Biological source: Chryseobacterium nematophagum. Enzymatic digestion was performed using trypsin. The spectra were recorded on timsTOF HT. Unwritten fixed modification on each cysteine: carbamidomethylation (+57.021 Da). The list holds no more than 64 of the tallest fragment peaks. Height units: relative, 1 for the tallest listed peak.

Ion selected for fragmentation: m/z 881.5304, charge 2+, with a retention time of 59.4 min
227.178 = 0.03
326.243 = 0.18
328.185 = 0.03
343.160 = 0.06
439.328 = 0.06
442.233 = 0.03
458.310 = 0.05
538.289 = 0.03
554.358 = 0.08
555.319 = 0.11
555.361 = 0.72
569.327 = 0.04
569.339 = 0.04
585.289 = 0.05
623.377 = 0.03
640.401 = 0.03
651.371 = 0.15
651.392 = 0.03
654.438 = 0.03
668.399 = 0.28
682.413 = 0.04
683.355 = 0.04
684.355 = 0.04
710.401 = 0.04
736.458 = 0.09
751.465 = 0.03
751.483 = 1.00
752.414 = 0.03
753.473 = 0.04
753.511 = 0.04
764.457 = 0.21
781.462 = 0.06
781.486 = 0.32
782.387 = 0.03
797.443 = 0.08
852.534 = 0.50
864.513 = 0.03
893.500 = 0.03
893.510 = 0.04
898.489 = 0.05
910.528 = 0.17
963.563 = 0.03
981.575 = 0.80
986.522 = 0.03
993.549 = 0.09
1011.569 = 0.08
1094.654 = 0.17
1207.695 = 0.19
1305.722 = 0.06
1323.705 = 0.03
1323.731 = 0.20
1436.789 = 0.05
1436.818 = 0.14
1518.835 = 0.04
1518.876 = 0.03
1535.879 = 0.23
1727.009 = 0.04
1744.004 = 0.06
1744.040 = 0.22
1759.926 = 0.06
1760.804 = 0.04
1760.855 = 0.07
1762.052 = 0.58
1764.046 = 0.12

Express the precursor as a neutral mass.
Result 1761.046 Da; calc: (m/z − 1.00728) × 2.

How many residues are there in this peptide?
Number of residues: 16.

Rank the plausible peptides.
LLVIDNIETPVPGLIR - 99%

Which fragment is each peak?
mz,ion
227.178,b2
326.243,b3
328.185,internal VID
343.160,internal IDN
439.328,b4
442.233,internal VIDN
458.310,y4
554.358,b5
555.361,y5
640.401,a6
651.371,b6-17
654.438,y6
668.399,b6
710.401,y13-17(2+)
751.483,y7
764.457,b7-17
781.486,b7
852.534,y8
893.500,b8-17
910.528,b8
963.563,y9-18
981.575,y9
1011.569,b9
1094.654,y10
1207.695,b11
1305.722,y12-18
1323.731,y12
1436.818,y13
1535.879,y14
1762.052,parent

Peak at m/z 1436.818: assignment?
m/z 1436.818 is assigned as y13, that is, the last 13 residues (IDNIETPVPGLIR), charge 1+.

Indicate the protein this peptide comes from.
Gingipain domain-containing protein (D1632_07895, A0A3M7L9W7), residues 935 to 950; the same sequence is also encoded elsewhere (other genes: 1).

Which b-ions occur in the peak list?
b2, b3, b4, b5, b6, b7, b8, b9 and b11.

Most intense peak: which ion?
The m/z 751.483 peak is y7, meaning the last 7 residues (PVPGLIR), charge 1+.